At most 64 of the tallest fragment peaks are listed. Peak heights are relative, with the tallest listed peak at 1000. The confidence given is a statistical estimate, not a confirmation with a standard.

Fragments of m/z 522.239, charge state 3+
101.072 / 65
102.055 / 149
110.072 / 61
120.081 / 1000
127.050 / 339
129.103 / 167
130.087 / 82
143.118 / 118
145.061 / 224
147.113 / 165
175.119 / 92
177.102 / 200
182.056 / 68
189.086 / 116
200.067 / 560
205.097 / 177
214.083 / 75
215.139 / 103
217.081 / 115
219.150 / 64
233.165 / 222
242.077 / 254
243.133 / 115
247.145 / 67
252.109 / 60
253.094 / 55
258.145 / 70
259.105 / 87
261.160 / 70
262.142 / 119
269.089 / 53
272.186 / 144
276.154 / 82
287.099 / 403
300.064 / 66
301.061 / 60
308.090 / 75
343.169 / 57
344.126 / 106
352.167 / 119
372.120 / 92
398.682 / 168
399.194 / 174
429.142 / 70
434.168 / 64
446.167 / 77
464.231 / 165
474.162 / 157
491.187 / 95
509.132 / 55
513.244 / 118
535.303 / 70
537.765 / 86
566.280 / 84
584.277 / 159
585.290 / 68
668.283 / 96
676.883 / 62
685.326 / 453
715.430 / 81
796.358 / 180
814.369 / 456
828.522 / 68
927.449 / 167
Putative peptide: (+57.02)-DNFGFIETANHDK (toss-up); else D(+57.02)NFGFIETANHDK (long shot)
The site of the modification is ambiguous.
Peak labels (best match): 102.055 (immonium E), 110.072 (immonium H), 120.081 (immonium F), 129.103 (y(1)-H2O), 130.087 (y(1)-NH3), 145.061 (a(1)), 147.113 (y(1)), 177.102 (int FG-CO), 205.097 (int FG), 215.139 (int IE-CO), 233.165 (int FI-CO), 243.133 (int IE), 252.109 (int NH), 253.094 (int HD), 259.105 (a(2)), 261.160 (int FI), 262.142 (y(2)), 269.089 (b(2)-H2O), 287.099 (b(2)), 343.169 (y(6)++), 352.167 (int FGF), 398.682 (y(7)-H2O++), 399.194 (y(3)), 434.168 (b(3)), 464.231 (y(8)++), 474.162 (b(4)-NH3), 491.187 (b(4)), 513.244 (y(4)), 537.765 (y(9)++), 566.280 (y(10)++), 584.277 (y(5)), 685.326 (y(6)), 796.358 (y(7)-H2O), 814.369 (y(7)), 927.449 (y(8))

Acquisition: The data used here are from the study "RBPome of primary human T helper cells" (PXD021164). Material from Homo sapiens was analysed. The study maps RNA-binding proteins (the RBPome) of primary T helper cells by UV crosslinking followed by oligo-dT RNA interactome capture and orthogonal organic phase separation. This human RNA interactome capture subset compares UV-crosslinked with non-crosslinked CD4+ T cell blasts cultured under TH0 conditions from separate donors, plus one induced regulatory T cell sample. Recorded for this sample: material: CD4+ T helper cells (TH0 culture); treatment: UV crosslinking; extract: oligo-dT RNA interactome capture eluate, RNase treated. The sample was digested using trypsin. Instrument: Q Exactive HF, HCD.